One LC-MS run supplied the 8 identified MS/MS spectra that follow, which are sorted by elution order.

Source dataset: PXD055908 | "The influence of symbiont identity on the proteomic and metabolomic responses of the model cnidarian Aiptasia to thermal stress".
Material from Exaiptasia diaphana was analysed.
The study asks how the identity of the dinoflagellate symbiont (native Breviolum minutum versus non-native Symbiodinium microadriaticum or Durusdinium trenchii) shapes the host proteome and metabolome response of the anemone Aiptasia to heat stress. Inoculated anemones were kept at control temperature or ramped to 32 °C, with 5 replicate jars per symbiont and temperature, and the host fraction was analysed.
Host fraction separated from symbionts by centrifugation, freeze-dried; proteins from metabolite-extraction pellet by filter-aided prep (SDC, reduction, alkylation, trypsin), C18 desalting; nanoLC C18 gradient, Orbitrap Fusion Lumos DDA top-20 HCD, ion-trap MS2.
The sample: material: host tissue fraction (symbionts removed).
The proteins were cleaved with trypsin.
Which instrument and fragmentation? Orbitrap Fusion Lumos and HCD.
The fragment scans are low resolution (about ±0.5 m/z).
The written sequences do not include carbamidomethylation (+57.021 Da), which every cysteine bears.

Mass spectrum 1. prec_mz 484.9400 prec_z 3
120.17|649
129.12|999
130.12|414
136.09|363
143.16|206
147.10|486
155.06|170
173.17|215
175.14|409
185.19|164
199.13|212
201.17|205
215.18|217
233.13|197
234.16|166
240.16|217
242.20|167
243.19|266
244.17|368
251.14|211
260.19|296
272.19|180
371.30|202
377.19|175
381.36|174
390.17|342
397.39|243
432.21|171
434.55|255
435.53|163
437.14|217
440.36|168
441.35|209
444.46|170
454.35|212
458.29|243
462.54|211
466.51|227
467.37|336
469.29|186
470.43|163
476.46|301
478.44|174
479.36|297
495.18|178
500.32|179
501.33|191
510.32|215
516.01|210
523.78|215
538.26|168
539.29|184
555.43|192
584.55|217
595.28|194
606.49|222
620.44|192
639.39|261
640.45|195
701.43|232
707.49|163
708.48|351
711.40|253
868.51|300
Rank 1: LEKGTGDLEIHLK (prob. 0.99)
Calculated monoisotopic mass: 1451.7984 Da
Error: -0.2 ppm
Peak assignments:
120.17|649 = ?
129.12|999 = y1-H2O
130.12|414 = ?
136.09|363 = ?
143.16|206 = ?
147.10|486 = y1
155.06|170 = ?
173.17|215 = ?
175.14|409 = ?
185.19|164 = ?
199.13|212 = y3²⁺
201.17|205 = ?
215.18|217 = a2
233.13|197 = ?
234.16|166 = ?
240.16|217 = ?
242.20|167 = y2-H2O
243.19|266 = b2
244.17|368 = ?
251.14|211 = ?
260.19|296 = y2
272.19|180 = ?
371.30|202 = b3
377.19|175 = ?
381.36|174 = ?
390.17|342 = ?
397.39|243 = y3
432.21|171 = ?
434.55|255 = y7²⁺
435.53|163 = ?
437.14|217 = ?
440.36|168 = ?
441.35|209 = ?
444.46|170 = ?
454.35|212 = ?
458.29|243 = ?
462.54|211 = ?
466.51|227 = ?
467.37|336 = ?
469.29|186 = ?
470.43|163 = ?
476.46|301 = ?
478.44|174 = ?
479.36|297 = ?
495.18|178 = ?
500.32|179 = ?
501.33|191 = a5
510.32|215 = y4
516.01|210 = ?
523.78|215 = ?
538.26|168 = ?
539.29|184 = ?
555.43|192 = ?
584.55|217 = ?
595.28|194 = ?
606.49|222 = ?
620.44|192 = ?
639.39|261 = y5
640.45|195 = ?
701.43|232 = b7
707.49|163 = ?
708.48|351 = ?
711.40|253 = ?
868.51|300 = ?

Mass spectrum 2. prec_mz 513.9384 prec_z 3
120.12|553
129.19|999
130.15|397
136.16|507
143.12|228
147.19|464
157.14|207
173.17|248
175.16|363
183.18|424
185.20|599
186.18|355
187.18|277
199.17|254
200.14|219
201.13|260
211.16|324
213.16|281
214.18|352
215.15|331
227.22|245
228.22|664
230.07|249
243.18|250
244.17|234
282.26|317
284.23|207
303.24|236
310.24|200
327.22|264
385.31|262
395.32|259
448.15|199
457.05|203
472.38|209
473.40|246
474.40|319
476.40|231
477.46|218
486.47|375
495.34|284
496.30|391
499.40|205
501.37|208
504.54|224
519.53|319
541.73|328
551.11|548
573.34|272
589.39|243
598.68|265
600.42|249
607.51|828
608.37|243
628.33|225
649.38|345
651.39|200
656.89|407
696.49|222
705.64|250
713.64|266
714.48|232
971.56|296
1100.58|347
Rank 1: LNVLEDDLDKTHK (prob. 0.99)
Calculated monoisotopic mass: 1538.7940 Da
Error: -0.4 ppm
Peak assignments:
120.12|553 = ?
129.19|999 = y1-H2O
130.15|397 = ?
136.16|507 = ?
143.12|228 = ?
147.19|464 = y1
157.14|207 = ?
173.17|248 = ?
175.16|363 = ?
183.18|424 = ?
185.20|599 = ?
186.18|355 = ?
187.18|277 = ?
199.17|254 = ?
200.14|219 = ?
201.13|260 = ?
211.16|324 = ?
213.16|281 = ?
214.18|352 = ?
215.15|331 = ?
227.22|245 = ?
228.22|664 = b2
230.07|249 = ?
243.18|250 = ?
244.17|234 = ?
282.26|317 = ?
284.23|207 = y2
303.24|236 = ?
310.24|200 = b3-NH3
327.22|264 = b3
385.31|262 = y3
395.32|259 = ?
448.15|199 = ?
457.05|203 = b8²⁺
472.38|209 = ?
473.40|246 = ?
474.40|319 = ?
476.40|231 = ?
477.46|218 = ?
486.47|375 = y8²⁺
495.34|284 = y4-H2O
496.30|391 = ?
499.40|205 = ?
501.37|208 = ?
504.54|224 = ?
519.53|319 = ?
541.73|328 = ?
551.11|548 = y9²⁺
573.34|272 = ?
589.39|243 = ?
598.68|265 = ?
600.42|249 = ?
607.51|828 = y10²⁺
608.37|243 = ?
628.33|225 = y5
649.38|345 = ?
651.39|200 = ?
656.89|407 = y11²⁺
696.49|222 = ?
705.64|250 = ?
713.64|266 = ?
714.48|232 = ?
971.56|296 = y8
1100.58|347 = y9

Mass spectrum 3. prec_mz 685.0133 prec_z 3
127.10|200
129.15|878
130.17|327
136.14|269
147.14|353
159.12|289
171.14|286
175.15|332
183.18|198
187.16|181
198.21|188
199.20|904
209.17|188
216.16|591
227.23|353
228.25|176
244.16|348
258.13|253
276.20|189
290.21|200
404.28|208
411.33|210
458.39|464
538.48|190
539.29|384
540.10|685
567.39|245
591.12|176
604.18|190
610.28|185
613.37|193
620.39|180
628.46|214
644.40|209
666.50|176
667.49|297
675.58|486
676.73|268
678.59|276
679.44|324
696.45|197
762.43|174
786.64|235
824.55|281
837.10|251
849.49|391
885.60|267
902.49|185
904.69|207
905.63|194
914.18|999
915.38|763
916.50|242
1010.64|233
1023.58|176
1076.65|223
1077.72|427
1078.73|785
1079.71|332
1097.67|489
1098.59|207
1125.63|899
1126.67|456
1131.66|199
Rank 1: LLGPTSQCVSSVQEYKEK (prob. 0.99)
Calculated monoisotopic mass: 2052.0198 Da
Error: -0.8 ppm
Protein: Adenylyl cyclase-associated protein (A0A913XY35)
Residues: 73-90
Peak assignments:
127.10|200 = ?
129.15|878 = y1-H2O
130.17|327 = ?
136.14|269 = imm Y
147.14|353 = y1
159.12|289 = ?
171.14|286 = ?
175.15|332 = ?
183.18|198 = ?
187.16|181 = ?
198.21|188 = ?
199.20|904 = a2
209.17|188 = b2-H2O
216.16|591 = ?
227.23|353 = b2
228.25|176 = ?
244.16|348 = ?
258.13|253 = y2-H2O
276.20|189 = y2
290.21|200 = ?
404.28|208 = y3
411.33|210 = ?
458.39|464 = ?
538.48|190 = ?
539.29|384 = ?
540.10|685 = ?
567.39|245 = y4
591.12|176 = ?
604.18|190 = ?
610.28|185 = ?
613.37|193 = ?
620.39|180 = ?
628.46|214 = ?
644.40|209 = ?
666.50|176 = ?
667.49|297 = ?
675.58|486 = ?
676.73|268 = ?
678.59|276 = ?
679.44|324 = ?
696.45|197 = y5
762.43|174 = ?
786.64|235 = y13²⁺
824.55|281 = y6
837.10|251 = y14²⁺
849.49|391 = ?
885.60|267 = y15²⁺
902.49|185 = ?
904.69|207 = ?
905.63|194 = ?
914.18|999 = y16²⁺
915.38|763 = ?
916.50|242 = ?
1010.64|233 = y8
1023.58|176 = ?
1076.65|223 = ?
1077.72|427 = ?
1078.73|785 = ?
1079.71|332 = ?
1097.67|489 = y9
1098.59|207 = y9 13C
1125.63|899 = ?
1126.67|456 = ?
1131.66|199 = ?

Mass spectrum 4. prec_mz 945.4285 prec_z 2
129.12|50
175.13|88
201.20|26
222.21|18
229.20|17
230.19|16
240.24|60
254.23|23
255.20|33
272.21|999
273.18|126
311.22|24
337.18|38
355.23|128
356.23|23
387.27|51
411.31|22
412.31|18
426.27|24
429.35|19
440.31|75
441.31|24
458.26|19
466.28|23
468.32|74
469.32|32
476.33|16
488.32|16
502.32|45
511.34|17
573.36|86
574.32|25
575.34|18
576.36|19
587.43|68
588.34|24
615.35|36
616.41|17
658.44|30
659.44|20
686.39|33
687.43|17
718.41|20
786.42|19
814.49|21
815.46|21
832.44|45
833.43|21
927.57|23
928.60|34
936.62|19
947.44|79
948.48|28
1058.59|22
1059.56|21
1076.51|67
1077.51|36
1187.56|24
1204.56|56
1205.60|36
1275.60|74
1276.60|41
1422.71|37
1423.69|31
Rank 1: (pyro)-QKDIFAQEDNTETDPR (prob. 0.99)
Calculated monoisotopic mass: 1888.8439 Da
Error: -0.8 ppm
Protein: Succinate-CoA ligase subunit beta (A0A913XF06)
Residues: 213-228
Peak assignments:
129.12|50 = ?
175.13|88 = y1
201.20|26 = ?
222.21|18 = b2-H2O
229.20|17 = ?
230.19|16 = ?
240.24|60 = b2
254.23|23 = y2-H2O
255.20|33 = y2-NH3
272.21|999 = y2
273.18|126 = ?
311.22|24 = ?
337.18|38 = b3-H2O
355.23|128 = b3
356.23|23 = b3 13C
387.27|51 = y3
411.31|22 = ?
412.31|18 = ?
426.27|24 = ?
429.35|19 = ?
440.31|75 = a4
441.31|24 = ?
458.26|19 = ?
466.28|23 = ?
468.32|74 = b4
469.32|32 = b4 13C
476.33|16 = ?
488.32|16 = y4
502.32|45 = ?
511.34|17 = ?
573.36|86 = ?
574.32|25 = ?
575.34|18 = ?
576.36|19 = ?
587.43|68 = a5
588.34|24 = ?
615.35|36 = b5
616.41|17 = b5 13C
658.44|30 = a6
659.44|20 = ?
686.39|33 = b6
687.43|17 = b6 13C
718.41|20 = y6
786.42|19 = ?
814.49|21 = b7
815.46|21 = ?
832.44|45 = y7
833.43|21 = y7 13C
927.57|23 = ?
928.60|34 = ?
936.62|19 = ?
947.44|79 = y8
948.48|28 = y8 13C
1058.59|22 = ?
1059.56|21 = ?
1076.51|67 = y9
1077.51|36 = y9 13C
1187.56|24 = y10-NH3
1204.56|56 = y10
1205.60|36 = y10 13C
1275.60|74 = y11
1276.60|41 = y11 13C
1422.71|37 = y12
1423.69|31 = y12 13C

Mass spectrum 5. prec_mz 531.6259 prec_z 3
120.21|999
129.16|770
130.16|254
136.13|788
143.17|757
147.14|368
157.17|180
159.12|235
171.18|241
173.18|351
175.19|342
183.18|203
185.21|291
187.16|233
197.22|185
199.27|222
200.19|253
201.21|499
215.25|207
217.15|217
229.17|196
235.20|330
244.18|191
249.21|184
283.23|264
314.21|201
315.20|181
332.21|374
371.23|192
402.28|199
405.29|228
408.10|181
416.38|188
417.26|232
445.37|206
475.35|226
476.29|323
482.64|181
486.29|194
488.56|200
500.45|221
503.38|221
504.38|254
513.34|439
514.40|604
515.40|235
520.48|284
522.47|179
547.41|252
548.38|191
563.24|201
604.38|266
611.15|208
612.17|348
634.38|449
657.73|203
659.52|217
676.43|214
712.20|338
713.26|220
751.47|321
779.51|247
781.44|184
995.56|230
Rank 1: AVSLVKDVFSAATER (prob. 0.99)
Calculated monoisotopic mass: 1591.8570 Da
Error: -0.7 ppm
Protein: Proteasome subunit beta (A0A913YS72)
Residues: 161-175
Peak assignments:
120.21|999 = imm F
129.16|770 = ?
130.16|254 = ?
136.13|788 = ?
143.17|757 = a2
147.14|368 = ?
157.17|180 = y1-H2O
159.12|235 = ?
171.18|241 = b2
173.18|351 = ?
175.19|342 = y1
183.18|203 = ?
185.21|291 = ?
187.16|233 = ?
197.22|185 = ?
199.27|222 = ?
200.19|253 = ?
201.21|499 = ?
215.25|207 = ?
217.15|217 = ?
229.17|196 = ?
235.20|330 = ?
244.18|191 = ?
249.21|184 = ?
283.23|264 = ?
314.21|201 = ?
315.20|181 = ?
332.21|374 = ?
371.23|192 = b4
402.28|199 = ?
405.29|228 = y3
408.10|181 = ?
416.38|188 = ?
417.26|232 = ?
445.37|206 = ?
475.35|226 = ?
476.29|323 = y4
482.64|181 = ?
486.29|194 = ?
488.56|200 = ?
500.45|221 = ?
503.38|221 = ?
504.38|254 = ?
513.34|439 = ?
514.40|604 = ?
515.40|235 = ?
520.48|284 = ?
522.47|179 = ?
547.41|252 = y5
548.38|191 = ?
563.24|201 = ?
604.38|266 = ?
611.15|208 = ?
612.17|348 = y11²⁺
634.38|449 = y6
657.73|203 = ?
659.52|217 = ?
676.43|214 = ?
712.20|338 = y13²⁺
713.26|220 = ?
751.47|321 = ?
779.51|247 = ?
781.44|184 = y7
995.56|230 = y9

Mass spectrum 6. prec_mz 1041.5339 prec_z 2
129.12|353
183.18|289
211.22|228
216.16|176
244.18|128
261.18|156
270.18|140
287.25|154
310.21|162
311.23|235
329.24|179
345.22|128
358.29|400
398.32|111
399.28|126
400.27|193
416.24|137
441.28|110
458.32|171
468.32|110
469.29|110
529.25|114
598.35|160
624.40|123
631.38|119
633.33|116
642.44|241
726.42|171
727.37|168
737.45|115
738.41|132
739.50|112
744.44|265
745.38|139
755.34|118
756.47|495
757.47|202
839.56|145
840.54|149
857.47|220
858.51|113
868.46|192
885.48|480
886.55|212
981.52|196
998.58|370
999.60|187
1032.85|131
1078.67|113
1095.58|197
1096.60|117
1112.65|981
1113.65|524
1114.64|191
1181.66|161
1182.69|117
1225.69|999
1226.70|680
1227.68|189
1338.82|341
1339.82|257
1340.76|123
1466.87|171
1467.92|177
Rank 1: IDKTGDGTITVEDLTNVYK (prob. 0.90)
Calculated monoisotopic mass: 2081.0528 Da
Error: +0.2 ppm
Protein: EF-hand domain-containing protein (A0A913YI27)
Residues: 368-386
Peak assignments:
129.12|353 = y1-H2O
183.18|289 = ?
211.22|228 = b2-H2O
216.16|176 = ?
244.18|128 = ?
261.18|156 = ?
270.18|140 = ?
287.25|154 = ?
310.21|162 = y2
311.23|235 = ?
329.24|179 = a3
345.22|128 = ?
358.29|400 = ?
398.32|111 = ?
399.28|126 = ?
400.27|193 = ?
416.24|137 = ?
441.28|110 = b4-NH3
458.32|171 = b4
468.32|110 = ?
469.29|110 = ?
529.25|114 = ?
598.35|160 = ?
624.40|123 = y5
631.38|119 = ?
633.33|116 = ?
642.44|241 = ?
726.42|171 = ?
727.37|168 = ?
737.45|115 = y6
738.41|132 = ?
739.50|112 = ?
744.44|265 = ?
745.38|139 = ?
755.34|118 = ?
756.47|495 = ?
757.47|202 = ?
839.56|145 = ?
840.54|149 = ?
857.47|220 = ?
858.51|113 = ?
868.46|192 = ?
885.48|480 = ?
886.55|212 = ?
981.52|196 = y8
998.58|370 = ?
999.60|187 = ?
1032.85|131 = p-H2O²⁺
1078.67|113 = ?
1095.58|197 = ?
1096.60|117 = ?
1112.65|981 = ?
1113.65|524 = ?
1114.64|191 = ?
1181.66|161 = y10
1182.69|117 = y10 13C
1225.69|999 = ?
1226.70|680 = ?
1227.68|189 = ?
1338.82|341 = ?
1339.82|257 = ?
1340.76|123 = ?
1466.87|171 = ?
1467.92|177 = ?

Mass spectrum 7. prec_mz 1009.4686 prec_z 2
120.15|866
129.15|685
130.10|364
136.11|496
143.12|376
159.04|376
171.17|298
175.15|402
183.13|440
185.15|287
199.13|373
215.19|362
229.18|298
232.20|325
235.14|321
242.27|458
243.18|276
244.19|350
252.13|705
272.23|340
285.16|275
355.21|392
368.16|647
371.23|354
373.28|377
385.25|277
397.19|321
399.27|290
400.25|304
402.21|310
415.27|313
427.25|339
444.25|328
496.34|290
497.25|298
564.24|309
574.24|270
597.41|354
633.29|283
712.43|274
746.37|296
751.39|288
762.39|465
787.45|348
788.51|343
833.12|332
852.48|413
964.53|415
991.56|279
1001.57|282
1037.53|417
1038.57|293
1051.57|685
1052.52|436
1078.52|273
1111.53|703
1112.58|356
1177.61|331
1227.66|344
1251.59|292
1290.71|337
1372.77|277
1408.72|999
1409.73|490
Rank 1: GYFIEPTVFSDVQDNMR (prob. 0.90)
Calculated monoisotopic mass: 2016.9251 Da
Error: -1.2 ppm
Peak assignments:
120.15|866 = imm F
129.15|685 = ?
130.10|364 = ?
136.11|496 = imm Y
143.12|376 = ?
159.04|376 = ?
171.17|298 = ?
175.15|402 = y1
183.13|440 = ?
185.15|287 = ?
199.13|373 = ?
215.19|362 = ?
229.18|298 = ?
232.20|325 = ?
235.14|321 = ?
242.27|458 = ?
243.18|276 = ?
244.19|350 = ?
252.13|705 = ?
272.23|340 = ?
285.16|275 = ?
355.21|392 = ?
368.16|647 = b3
371.23|354 = ?
373.28|377 = ?
385.25|277 = ?
397.19|321 = ?
399.27|290 = ?
400.25|304 = ?
402.21|310 = y3-H2O
415.27|313 = ?
427.25|339 = ?
444.25|328 = ?
496.34|290 = ?
497.25|298 = ?
564.24|309 = ?
574.24|270 = ?
597.41|354 = ?
633.29|283 = ?
712.43|274 = ?
746.37|296 = ?
751.39|288 = ?
762.39|465 = y6
787.45|348 = ?
788.51|343 = ?
833.12|332 = ?
852.48|413 = ?
964.53|415 = y8
991.56|279 = ?
1001.57|282 = ?
1037.53|417 = ?
1038.57|293 = ?
1051.57|685 = ?
1052.52|436 = ?
1078.52|273 = ?
1111.53|703 = y9
1112.58|356 = y9 13C
1177.61|331 = ?
1227.66|344 = ?
1251.59|292 = ?
1290.71|337 = ?
1372.77|277 = ?
1408.72|999 = y12
1409.73|490 = y12 13C

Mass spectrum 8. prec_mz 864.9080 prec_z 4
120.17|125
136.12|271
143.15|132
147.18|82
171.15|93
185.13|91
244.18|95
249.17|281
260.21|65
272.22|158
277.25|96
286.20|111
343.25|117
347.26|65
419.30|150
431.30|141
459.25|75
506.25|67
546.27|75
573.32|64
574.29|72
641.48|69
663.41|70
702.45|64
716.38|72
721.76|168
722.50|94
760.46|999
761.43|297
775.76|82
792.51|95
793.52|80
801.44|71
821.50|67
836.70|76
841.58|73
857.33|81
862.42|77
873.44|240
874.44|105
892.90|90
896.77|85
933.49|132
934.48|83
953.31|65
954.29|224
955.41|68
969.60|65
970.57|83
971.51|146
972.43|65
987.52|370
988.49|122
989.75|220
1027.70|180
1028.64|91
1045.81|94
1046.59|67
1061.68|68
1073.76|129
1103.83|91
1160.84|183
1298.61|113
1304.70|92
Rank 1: (ac)-AASGDVDELFDIKNHFFIGNYQACINEAQK (prob. 0.90)
Calculated monoisotopic mass: 3455.6092 Da
Error: -1.8 ppm
Protein: Coatomer subunit epsilon (A0A913X3R3)
Residues: 2-31
Peak assignments:
120.17|125 = imm F
136.12|271 = imm Y
143.15|132 = ?
147.18|82 = y1
171.15|93 = ?
185.13|91 = b2
244.18|95 = a3
249.17|281 = ?
260.21|65 = ?
272.22|158 = b3
277.25|96 = ?
286.20|111 = ?
343.25|117 = ?
347.26|65 = ?
419.30|150 = ?
431.30|141 = ?
459.25|75 = ?
506.25|67 = ?
546.27|75 = ?
573.32|64 = ?
574.29|72 = ?
641.48|69 = ?
663.41|70 = ?
702.45|64 = ?
716.38|72 = ?
721.76|168 = ?
722.50|94 = ?
760.46|999 = ?
761.43|297 = ?
775.76|82 = ?
792.51|95 = ?
793.52|80 = ?
801.44|71 = ?
821.50|67 = ?
836.70|76 = ?
841.58|73 = ?
857.33|81 = ?
862.42|77 = y7
873.44|240 = ?
874.44|105 = ?
892.90|90 = ?
896.77|85 = ?
933.49|132 = y8
934.48|83 = y8 13C
953.31|65 = ?
954.29|224 = ?
955.41|68 = ?
969.60|65 = ?
970.57|83 = y16²⁺
971.51|146 = ?
972.43|65 = ?
987.52|370 = ?
988.49|122 = ?
989.75|220 = ?
1027.70|180 = y17²⁺
1028.64|91 = ?
1045.81|94 = ?
1046.59|67 = ?
1061.68|68 = ?
1073.76|129 = ?
1103.83|91 = ?
1160.84|183 = ?
1298.61|113 = b23²⁺
1304.70|92 = ?